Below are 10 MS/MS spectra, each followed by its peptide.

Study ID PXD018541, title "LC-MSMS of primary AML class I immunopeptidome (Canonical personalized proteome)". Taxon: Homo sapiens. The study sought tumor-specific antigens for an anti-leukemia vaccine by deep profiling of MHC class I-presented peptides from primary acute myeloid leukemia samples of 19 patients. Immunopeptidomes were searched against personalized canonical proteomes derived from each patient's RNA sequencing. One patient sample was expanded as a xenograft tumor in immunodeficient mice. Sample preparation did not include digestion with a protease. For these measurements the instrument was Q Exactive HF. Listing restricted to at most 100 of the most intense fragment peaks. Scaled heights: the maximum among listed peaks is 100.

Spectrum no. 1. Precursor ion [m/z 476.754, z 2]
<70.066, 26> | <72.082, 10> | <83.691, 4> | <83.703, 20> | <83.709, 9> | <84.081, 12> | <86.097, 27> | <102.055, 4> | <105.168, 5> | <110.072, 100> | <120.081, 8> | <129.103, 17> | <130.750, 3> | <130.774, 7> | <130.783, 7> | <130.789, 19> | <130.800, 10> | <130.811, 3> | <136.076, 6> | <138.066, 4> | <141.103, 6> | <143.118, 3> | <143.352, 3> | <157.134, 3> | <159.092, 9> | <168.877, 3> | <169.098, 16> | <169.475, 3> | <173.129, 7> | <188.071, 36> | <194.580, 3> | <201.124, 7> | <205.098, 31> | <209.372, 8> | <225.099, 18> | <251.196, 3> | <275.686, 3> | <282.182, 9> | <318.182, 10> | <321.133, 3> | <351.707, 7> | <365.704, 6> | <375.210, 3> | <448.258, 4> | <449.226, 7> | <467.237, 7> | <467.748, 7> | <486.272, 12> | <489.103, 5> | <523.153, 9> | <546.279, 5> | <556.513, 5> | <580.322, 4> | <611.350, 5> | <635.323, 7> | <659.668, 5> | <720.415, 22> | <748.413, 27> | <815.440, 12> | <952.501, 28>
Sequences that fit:
1. HSNKPALW [very strong, 99%]
Elemental formula: C44H65N13O11
Explained intensity: 61%
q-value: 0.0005
Fragment ions: {"110.07": "imm. H", "205.10": "y(1)", "952.50": "precursor", "748.41": "b(7)", "86.10": "imm. L/I", "70.07": "imm. P", "720.42": "a(7)", "225.10": "b(2)", "169.10": "internal PA", "486.27": "y(4)", "84.08": "imm. K-NH3", "815.44": "y(7)", "318.18": "y(2)", "282.18": "internal PAL", "159.09": "imm. W", "635.32": "b(6)", "449.23": "b(4)-H2O", "467.75": "precursor-H2O++", "467.24": "b(4)", "141.10": "internal PA-CO", "365.70": "b(7)-H2O++", "546.28": "b(5)-H2O", "321.13": "b(3)-H2O"}

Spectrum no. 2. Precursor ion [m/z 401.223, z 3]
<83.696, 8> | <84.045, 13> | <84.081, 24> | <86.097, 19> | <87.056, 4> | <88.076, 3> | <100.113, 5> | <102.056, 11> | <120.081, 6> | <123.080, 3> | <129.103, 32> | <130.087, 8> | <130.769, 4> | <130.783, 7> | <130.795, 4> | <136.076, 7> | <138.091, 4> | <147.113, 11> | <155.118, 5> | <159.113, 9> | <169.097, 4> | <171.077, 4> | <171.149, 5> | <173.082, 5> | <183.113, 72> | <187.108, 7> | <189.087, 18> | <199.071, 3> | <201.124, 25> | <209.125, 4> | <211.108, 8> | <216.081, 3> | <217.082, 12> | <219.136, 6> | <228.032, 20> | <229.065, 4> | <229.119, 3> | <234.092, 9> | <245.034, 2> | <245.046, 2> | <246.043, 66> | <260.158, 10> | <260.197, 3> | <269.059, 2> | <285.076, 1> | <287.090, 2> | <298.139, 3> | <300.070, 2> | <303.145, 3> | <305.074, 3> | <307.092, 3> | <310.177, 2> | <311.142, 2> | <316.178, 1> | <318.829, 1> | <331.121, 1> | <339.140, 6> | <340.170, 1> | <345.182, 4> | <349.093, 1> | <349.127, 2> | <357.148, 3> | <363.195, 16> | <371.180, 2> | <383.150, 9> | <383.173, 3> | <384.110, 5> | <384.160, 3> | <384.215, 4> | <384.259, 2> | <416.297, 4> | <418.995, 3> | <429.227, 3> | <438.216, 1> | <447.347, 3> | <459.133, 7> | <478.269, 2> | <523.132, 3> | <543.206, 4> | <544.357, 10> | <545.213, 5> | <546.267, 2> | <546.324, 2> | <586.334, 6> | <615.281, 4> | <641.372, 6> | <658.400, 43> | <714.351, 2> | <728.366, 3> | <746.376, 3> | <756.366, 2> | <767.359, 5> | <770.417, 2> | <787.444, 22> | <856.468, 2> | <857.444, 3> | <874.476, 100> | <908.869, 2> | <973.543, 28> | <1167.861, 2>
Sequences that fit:
1. EVVSENQRLK [very strong, 99%]
Elemental formula: C50H88N16O18
Explained intensity: 45%
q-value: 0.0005
Fragment ions: {"874.48": "y(7)", "658.40": "y(5)", "129.10": "y(1)-H2O", "973.54": "y(8)", "201.12": "a(2)", "84.08": "imm. K-NH3", "787.44": "y(6)", "86.10": "imm. L/I", "84.05": "imm. E-H2O", "102.06": "a(1)", "147.11": "y(1)", "544.36": "y(4)", "130.09": "y(1)-NH3", "211.11": "b(2)-H2O", "641.37": "y(5)-NH3", "416.30": "y(3)", "87.06": "imm. N", "857.44": "y(7)-NH3", "260.20": "y(2)", "229.12": "b(2)", "429.23": "y(7)-NH3++", "856.47": "y(7)-H2O", "770.42": "y(6)-NH3", "310.18": "b(3)-H2O", "478.27": "y(8)-H2O++"}

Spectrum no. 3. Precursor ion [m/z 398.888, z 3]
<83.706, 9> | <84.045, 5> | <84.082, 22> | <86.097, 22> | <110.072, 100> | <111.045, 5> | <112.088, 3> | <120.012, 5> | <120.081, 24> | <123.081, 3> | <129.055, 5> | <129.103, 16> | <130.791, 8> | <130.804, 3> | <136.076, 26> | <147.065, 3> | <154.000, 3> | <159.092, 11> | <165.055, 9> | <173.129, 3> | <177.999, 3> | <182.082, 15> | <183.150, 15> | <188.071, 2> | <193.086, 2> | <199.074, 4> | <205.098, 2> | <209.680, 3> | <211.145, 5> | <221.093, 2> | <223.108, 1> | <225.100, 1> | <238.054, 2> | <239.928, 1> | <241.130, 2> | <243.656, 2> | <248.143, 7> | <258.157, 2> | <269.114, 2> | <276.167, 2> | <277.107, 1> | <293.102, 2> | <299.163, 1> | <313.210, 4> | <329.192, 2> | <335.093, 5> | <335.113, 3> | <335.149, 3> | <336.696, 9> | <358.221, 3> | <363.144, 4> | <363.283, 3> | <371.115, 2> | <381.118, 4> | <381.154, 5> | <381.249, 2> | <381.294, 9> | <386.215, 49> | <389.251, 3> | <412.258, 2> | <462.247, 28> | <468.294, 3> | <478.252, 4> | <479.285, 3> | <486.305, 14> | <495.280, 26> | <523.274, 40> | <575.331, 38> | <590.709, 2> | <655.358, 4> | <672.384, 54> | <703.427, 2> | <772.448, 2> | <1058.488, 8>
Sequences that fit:
1. RTAGHPLTRW [very strong, 99%]
Elemental formula: C53H83N19O13
Explained intensity: 59%
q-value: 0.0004
Fragment ions: {"110.07": "imm. H", "672.38": "y(5)", "386.22": "b(4)", "523.27": "b(5)", "575.33": "y(4)", "462.25": "y(3)", "495.28": "a(5)", "86.10": "imm. L/I", "183.15": "internal PL-CO", "159.09": "imm. W", "336.70": "y(5)++", "211.15": "internal PL", "655.36": "y(5)-NH3", "112.09": "imm. R-NH3", "468.29": "internal PLTR", "358.22": "a(4)", "205.10": "y(1)", "329.19": "b(3)", "241.13": "b(2)-NH3", "258.16": "b(2)"}

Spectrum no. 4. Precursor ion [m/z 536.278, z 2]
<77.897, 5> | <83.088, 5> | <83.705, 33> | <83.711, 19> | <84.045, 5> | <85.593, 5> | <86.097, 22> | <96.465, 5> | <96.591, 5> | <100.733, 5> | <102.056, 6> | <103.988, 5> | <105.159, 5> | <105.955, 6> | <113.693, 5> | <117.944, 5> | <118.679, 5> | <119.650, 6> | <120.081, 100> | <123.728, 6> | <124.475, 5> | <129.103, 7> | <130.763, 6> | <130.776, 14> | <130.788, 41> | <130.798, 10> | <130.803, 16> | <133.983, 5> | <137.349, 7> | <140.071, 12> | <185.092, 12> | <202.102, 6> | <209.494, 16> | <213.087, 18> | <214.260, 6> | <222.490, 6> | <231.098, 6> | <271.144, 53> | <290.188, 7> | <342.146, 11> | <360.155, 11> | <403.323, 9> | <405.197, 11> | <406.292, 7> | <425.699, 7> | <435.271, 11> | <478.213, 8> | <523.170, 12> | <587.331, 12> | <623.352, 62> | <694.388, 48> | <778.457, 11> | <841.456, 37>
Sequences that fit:
1. ETFASTFLR [very strong, 99%]
Elemental formula: C49H74N12O15
Explained intensity: 42%
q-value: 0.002
Fragment ions: {"120.08": "imm. F", "623.35": "y(5)", "694.39": "y(6)", "841.46": "y(7)", "86.10": "imm. L/I", "213.09": "b(2)-H2O", "360.16": "b(3)-H2O", "435.27": "y(3)", "231.10": "b(2)", "102.06": "a(1)", "84.05": "imm. E-H2O"}

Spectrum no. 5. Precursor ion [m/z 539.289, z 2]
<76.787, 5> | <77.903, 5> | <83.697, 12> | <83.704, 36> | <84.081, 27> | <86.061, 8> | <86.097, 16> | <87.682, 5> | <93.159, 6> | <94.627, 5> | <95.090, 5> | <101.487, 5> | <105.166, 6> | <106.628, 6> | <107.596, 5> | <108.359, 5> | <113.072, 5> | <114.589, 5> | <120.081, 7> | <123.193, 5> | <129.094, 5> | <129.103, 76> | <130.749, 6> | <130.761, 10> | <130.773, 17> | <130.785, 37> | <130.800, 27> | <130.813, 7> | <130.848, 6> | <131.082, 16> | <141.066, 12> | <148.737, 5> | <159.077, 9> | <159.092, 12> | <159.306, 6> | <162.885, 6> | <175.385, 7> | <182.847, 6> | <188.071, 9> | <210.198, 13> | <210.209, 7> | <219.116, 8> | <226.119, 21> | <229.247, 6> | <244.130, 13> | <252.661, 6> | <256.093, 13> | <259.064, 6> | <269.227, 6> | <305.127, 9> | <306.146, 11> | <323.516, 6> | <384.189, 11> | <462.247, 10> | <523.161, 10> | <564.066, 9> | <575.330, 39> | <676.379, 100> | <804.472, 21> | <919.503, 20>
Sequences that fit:
1. GTDKTLRTW [very strong, 99%]
Elemental formula: C47H76N14O15
Explained intensity: 39%
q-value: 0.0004
Fragment ions: {"676.38": "y(5)", "575.33": "y(4)", "84.08": "imm. K-NH3", "804.47": "y(6)", "919.50": "y(7)", "131.08": "a(2)", "86.10": "imm. L/I", "256.09": "b(3)-H2O", "159.09": "imm. W", "141.07": "b(2)-H2O", "306.15": "y(2)", "384.19": "b(4)-H2O", "462.25": "y(3)", "159.08": "b(2)"}

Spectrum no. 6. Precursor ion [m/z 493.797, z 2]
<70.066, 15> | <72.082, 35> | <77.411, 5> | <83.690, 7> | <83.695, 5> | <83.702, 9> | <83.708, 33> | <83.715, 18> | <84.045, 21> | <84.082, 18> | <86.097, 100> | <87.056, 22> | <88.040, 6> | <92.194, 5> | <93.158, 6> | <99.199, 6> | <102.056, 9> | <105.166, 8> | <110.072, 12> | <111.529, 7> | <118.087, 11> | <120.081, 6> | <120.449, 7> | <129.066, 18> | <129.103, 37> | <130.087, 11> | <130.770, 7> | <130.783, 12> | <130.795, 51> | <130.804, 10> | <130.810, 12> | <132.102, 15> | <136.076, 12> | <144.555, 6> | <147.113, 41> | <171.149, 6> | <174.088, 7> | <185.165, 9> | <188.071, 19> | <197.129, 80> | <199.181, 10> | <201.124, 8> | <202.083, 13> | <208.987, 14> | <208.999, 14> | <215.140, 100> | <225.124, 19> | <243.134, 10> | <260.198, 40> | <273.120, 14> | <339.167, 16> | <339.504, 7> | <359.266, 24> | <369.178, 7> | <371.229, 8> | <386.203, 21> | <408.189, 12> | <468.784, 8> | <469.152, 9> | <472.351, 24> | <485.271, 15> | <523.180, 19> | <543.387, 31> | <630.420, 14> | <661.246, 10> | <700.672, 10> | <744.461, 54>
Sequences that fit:
1. EINSALVLK [very strong, 99%]
Elemental formula: C44H79N11O14
Explained intensity: 55%
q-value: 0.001
Fragment ions: {"215.14": "a(2)", "86.10": "imm. L/I", "744.46": "y(7)", "147.11": "y(1)", "260.20": "y(2)", "129.10": "y(1)-H2O", "72.08": "imm. V", "543.39": "y(5)", "359.27": "y(3)", "472.35": "y(4)", "87.06": "imm. N", "386.20": "internal INSA", "84.05": "imm. E-H2O", "225.12": "b(2)-H2O", "84.08": "imm. K-NH3", "339.17": "b(3)-H2O", "273.12": "internal NSA", "630.42": "y(6)", "202.08": "internal NS", "130.09": "y(1)-NH3", "243.13": "b(2)", "102.06": "a(1)", "371.23": "internal SALV", "174.09": "internal NS-CO"}

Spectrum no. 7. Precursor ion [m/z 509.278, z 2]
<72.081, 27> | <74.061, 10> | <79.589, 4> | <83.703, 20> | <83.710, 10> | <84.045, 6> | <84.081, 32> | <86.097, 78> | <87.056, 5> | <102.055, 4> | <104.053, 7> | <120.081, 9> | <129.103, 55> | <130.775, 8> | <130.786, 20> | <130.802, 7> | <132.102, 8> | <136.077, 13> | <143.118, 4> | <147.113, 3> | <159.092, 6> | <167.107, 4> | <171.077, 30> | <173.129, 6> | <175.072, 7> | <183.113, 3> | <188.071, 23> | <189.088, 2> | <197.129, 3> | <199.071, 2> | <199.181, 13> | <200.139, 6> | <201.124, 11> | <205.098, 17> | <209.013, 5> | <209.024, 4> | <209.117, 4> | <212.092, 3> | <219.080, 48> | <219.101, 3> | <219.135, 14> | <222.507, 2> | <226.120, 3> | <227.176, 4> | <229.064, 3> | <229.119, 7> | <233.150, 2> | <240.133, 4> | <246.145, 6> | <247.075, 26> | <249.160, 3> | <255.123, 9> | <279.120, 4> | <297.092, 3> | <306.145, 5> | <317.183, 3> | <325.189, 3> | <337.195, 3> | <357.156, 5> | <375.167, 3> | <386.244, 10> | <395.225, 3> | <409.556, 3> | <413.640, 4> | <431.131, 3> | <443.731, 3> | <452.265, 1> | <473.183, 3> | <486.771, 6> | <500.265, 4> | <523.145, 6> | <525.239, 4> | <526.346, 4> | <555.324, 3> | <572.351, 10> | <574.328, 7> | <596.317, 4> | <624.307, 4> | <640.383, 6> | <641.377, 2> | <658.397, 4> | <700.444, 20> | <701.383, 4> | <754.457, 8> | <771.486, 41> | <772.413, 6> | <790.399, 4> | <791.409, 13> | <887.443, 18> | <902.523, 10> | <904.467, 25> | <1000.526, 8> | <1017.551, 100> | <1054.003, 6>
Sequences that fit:
1. DMAKRVANL [very strong, 99%]
Elemental formula: C42H76N14O13S
Explained intensity: 47%
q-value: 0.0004
Fragment ions: {"1017.55": "precursor", "86.10": "imm. L/I", "219.08": "a(2)", "771.49": "y(7)", "84.08": "imm. K-NH3", "72.08": "imm. V", "247.08": "b(2)", "700.44": "y(6)", "572.35": "y(5)", "386.24": "y(7)++", "902.52": "y(8)", "754.46": "y(7)-NH3", "132.10": "y(1)", "229.12": "y(2)-NH3", "104.05": "imm. M", "246.15": "y(2)", "772.41": "b(7)", "87.06": "imm. N", "701.38": "b(6)", "555.32": "y(5)-NH3", "443.73": "b(8)++", "317.18": "y(3)", "229.06": "b(2)-H2O"}

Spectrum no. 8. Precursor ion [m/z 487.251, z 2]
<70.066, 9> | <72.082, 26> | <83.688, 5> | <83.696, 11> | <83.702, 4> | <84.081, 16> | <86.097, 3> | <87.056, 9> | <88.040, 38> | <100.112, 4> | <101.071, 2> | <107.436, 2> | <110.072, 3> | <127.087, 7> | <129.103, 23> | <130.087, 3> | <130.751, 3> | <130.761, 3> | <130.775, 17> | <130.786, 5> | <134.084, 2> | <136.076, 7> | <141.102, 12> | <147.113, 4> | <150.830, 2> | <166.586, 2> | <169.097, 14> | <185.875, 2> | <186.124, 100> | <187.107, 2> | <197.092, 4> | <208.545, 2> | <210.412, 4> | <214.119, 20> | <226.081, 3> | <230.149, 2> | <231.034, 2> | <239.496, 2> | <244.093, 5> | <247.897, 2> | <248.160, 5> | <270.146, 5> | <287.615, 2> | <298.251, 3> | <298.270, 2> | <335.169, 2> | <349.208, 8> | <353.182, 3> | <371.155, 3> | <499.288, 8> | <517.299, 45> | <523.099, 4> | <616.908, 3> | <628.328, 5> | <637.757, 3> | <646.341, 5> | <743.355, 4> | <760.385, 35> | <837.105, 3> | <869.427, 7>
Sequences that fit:
1. NVNEPATTK [very strong, 99%]
Elemental formula: C40H68N12O16
Explained intensity: 69%
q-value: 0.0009
Fragment ions: {"186.12": "a(2)", "517.30": "y(5)", "760.39": "y(7)", "72.08": "imm. V", "129.10": "y(1)-H2O", "214.12": "b(2)", "84.08": "imm. K-NH3", "169.10": "internal PA", "141.10": "internal PA-CO", "70.07": "imm. P", "87.06": "a(1)", "499.29": "y(5)-H2O", "349.21": "y(3)", "628.33": "y(6)-H2O", "646.34": "y(6)", "248.16": "y(2)", "270.15": "internal PAT", "244.09": "internal NE", "743.36": "y(7)-NH3", "147.11": "y(1)", "197.09": "b(2)-NH3", "130.09": "y(1)-NH3", "226.08": "internal NE-H2O", "230.15": "y(2)-H2O"}

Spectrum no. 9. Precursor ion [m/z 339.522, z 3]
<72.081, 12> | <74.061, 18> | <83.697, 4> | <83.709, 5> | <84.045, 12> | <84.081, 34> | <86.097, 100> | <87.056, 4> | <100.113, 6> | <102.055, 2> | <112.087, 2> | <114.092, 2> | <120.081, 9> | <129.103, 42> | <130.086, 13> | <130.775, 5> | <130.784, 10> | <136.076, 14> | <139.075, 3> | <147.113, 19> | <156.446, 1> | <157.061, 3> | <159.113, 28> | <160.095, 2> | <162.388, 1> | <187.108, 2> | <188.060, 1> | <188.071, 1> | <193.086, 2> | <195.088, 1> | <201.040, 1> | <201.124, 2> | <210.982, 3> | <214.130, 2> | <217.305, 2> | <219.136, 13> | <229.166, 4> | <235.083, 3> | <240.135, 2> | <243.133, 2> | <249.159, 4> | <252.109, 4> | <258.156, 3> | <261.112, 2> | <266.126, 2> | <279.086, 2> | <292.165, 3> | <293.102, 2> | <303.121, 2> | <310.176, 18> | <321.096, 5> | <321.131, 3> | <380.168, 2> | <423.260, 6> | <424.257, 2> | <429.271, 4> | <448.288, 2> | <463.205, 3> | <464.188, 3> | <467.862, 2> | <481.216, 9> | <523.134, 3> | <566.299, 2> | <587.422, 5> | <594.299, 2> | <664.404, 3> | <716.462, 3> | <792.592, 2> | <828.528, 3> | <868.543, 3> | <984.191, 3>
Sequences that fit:
1. TNHGALIYK [very strong, 98%]
Elemental formula: C46H73N13O13
Explained intensity: 59%
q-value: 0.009
Fragment ions: {"86.10": "imm. L/I", "129.10": "y(1)-H2O", "84.08": "imm. K-NH3", "147.11": "y(1)", "310.18": "y(2)", "74.06": "y(1)++", "136.08": "imm. Y", "130.09": "y(1)-NH3", "481.22": "b(5)", "423.26": "y(3)", "87.06": "imm. N", "252.11": "internal NH", "464.19": "b(5)-NH3", "664.40": "y(6)", "292.17": "y(2)-H2O", "463.21": "b(5)-H2O", "594.30": "b(6)", "266.13": "internal HGA", "380.17": "internal NHGA", "195.09": "internal HG"}

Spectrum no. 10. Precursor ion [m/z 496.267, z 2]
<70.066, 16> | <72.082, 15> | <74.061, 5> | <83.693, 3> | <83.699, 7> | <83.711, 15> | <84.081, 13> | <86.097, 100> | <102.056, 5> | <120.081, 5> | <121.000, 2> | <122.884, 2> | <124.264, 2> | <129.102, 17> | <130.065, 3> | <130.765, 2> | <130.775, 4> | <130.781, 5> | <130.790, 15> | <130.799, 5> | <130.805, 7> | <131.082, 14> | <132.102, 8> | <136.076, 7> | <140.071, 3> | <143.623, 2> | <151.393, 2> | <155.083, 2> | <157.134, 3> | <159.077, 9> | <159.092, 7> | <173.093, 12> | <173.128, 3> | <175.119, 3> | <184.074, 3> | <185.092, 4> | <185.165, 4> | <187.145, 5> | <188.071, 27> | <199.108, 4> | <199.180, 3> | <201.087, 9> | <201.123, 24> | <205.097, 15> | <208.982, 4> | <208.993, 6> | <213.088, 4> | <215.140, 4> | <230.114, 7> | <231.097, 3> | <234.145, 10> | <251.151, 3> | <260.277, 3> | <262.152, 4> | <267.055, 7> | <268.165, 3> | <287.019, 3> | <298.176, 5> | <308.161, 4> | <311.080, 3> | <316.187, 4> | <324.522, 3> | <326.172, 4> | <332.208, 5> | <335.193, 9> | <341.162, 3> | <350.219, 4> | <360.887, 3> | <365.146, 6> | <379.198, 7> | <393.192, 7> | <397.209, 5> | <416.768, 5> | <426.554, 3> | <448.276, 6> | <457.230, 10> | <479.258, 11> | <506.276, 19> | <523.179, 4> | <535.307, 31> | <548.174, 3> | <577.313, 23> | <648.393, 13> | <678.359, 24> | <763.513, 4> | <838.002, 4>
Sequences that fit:
1. EALTALMSR [very strong, 99%]
Elemental formula: C41H74N12O14S
Explained intensity: 30%
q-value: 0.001
Fragment ions: {"86.10": "imm. L/I", "678.36": "y(6)", "577.31": "y(5)", "506.28": "y(4)", "173.09": "a(2)", "201.09": "b(2)", "393.19": "y(3)", "397.21": "b(4)-H2O", "102.06": "a(1)", "74.06": "imm. T", "262.15": "y(2)", "175.12": "y(1)"}